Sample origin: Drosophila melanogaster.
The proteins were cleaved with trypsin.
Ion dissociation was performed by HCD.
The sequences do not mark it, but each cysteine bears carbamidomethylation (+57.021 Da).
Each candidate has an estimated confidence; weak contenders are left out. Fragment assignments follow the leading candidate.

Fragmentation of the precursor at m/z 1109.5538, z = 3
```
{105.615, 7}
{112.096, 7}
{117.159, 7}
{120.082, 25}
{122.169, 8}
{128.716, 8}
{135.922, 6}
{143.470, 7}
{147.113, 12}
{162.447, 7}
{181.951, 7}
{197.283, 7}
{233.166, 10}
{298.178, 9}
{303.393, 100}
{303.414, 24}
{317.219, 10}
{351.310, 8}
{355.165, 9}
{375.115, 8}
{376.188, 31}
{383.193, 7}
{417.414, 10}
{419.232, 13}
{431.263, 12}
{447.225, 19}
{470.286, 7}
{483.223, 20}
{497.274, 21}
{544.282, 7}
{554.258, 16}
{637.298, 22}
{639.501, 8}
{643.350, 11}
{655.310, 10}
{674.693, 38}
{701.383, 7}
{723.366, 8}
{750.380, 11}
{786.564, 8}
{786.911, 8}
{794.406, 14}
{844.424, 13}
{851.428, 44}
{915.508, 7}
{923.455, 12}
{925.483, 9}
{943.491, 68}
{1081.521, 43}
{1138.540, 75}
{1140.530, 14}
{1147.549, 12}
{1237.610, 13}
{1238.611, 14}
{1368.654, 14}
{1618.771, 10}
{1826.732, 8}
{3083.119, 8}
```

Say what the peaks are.
y1 +K = 147.113, y3 +AV = 317.219, y4 +N = 431.263, y6 +EY = 723.366, y7 +A = 794.406, y8 +E = 923.455, y10 +GT = 1081.521, y11 +G = 1138.540, y12 +V = 1237.610, y13 +M = 1368.654, b3 +FID = 376.188, b4 +A = 447.225, b5 +P = 544.282, b6 +V = 643.350, b9 +SGG = 844.424, b10 +V = 943.491, b10-H2O = 925.483, a2 = 233.166, a4 = 419.232, int(PGAE) = 355.165, int(DAPV) = 383.193, int(PGAEQ) = 483.223, int(PVSGGV) = 497.274, int(PGAEQA) = 554.258, immonium F = 120.082, y12 13C = 1238.611

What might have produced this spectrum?
FIDAPVSGGVPGAEQATLTFMVGGTEAEYNAVK (prob. 0.99)